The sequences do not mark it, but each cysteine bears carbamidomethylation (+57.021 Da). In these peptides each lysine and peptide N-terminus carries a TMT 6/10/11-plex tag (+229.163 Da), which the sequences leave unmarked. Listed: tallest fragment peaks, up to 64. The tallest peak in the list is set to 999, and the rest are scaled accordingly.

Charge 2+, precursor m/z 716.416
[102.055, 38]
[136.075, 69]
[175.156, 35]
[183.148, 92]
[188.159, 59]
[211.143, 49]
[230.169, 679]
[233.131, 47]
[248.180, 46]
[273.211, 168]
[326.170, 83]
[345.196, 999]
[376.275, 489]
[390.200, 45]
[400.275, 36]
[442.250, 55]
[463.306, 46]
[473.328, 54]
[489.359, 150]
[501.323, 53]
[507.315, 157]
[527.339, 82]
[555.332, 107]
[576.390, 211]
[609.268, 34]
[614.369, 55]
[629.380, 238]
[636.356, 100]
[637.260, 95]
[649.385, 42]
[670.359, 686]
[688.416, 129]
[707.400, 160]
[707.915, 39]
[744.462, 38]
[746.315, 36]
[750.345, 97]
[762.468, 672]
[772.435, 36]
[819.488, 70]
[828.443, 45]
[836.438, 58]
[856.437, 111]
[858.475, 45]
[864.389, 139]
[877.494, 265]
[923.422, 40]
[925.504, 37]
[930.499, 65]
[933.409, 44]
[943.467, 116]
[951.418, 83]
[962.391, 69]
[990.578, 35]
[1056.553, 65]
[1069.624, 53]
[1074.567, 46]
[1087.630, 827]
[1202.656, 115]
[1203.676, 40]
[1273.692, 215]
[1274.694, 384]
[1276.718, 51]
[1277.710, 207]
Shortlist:
  DPIDWSLK 99%
Modified residues: only the fixed ones
Molecular formula: C61[13C]8H108N12[15N]2O18
Calculated monoisotopic mass: 1430.8175 Da
Intensity explained: 62%
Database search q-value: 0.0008
Cleavage: one end was not made by the enzyme
Residues whose order the peaks leave open: none
Assignments:
[102.055, 38] unknown
[136.075, 69] unknown
[175.156, 35] unknown
[183.148, 92] int(PI-CO)
[188.159, 59] unknown
[211.143, 49] int(PI)
[230.169, 679] cleaved tag
[233.131, 47] unknown
[248.180, 46] unknown
[273.211, 168] unknown
[326.170, 83] int(PID)
[345.196, 999] b1
[376.275, 489] y1
[390.200, 45] unknown
[400.275, 36] unknown
[442.250, 55] b2
[463.306, 46] unknown
[473.328, 54] unknown
[489.359, 150] y2
[501.323, 53] unknown
[507.315, 157] unknown
[527.339, 82] a3
[555.332, 107] b3
[576.390, 211] y3
[609.268, 34] unknown
[614.369, 55] unknown
[629.380, 238] unknown
[636.356, 100] unknown
[637.260, 95] unknown
[649.385, 42] unknown
[670.359, 686] b4
[688.416, 129] unknown
[707.400, 160] unknown
[707.915, 39] unknown
[744.462, 38] y4-H2O
[746.315, 36] unknown
[750.345, 97] unknown
[762.468, 672] y4
[772.435, 36] unknown
[819.488, 70] unknown
[828.443, 45] a5
[836.438, 58] unknown
[856.437, 111] b5
[858.475, 45] unknown
[864.389, 139] unknown
[877.494, 265] y5
[923.422, 40] unknown
[925.504, 37] unknown
[930.499, 65] unknown
[933.409, 44] unknown
[943.467, 116] b6
[951.418, 83] unknown
[962.391, 69] unknown
[990.578, 35] y6
[1056.553, 65] b7
[1069.624, 53] y7-H2O
[1074.567, 46] unknown
[1087.630, 827] y7
[1202.656, 115] unknown
[1203.676, 40] unknown
[1273.692, 215] unknown
[1274.694, 384] unknown
[1276.718, 51] unknown
[1277.710, 207] unknown

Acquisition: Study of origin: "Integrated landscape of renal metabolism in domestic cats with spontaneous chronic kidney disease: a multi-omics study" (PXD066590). The sample was prepared from Felis catus. The sample: material: kidney cortex. Proteins were cut into peptides with trypsin. Spectra were acquired on Orbitrap Fusion Lumos.